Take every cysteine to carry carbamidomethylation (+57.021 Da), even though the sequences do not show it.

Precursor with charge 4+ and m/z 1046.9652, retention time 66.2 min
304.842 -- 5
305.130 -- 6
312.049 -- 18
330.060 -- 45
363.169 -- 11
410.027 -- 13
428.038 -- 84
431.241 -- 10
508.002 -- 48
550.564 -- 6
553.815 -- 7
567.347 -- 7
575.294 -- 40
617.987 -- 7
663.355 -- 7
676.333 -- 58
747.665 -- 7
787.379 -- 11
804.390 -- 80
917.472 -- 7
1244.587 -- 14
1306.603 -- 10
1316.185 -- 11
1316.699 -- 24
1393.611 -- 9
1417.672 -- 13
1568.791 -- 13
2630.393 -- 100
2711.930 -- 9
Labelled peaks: 431.241 y(4), 575.294 y(6) +GS, 676.333 y(7) +T, 804.390 y(8) +Q, 917.472 y(9) +I, 1306.603 y(12) +CDN, 1393.611 y(13) +S, 363.169 b(7)(2+), 1244.587 b(11), 787.379 y(8)-NH3
Candidates, best first:
- KGEHDSALYGWMSDNGDPDNFAGTLLSCDNIQTGSNAAR: about even

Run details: Digestion: trypsin.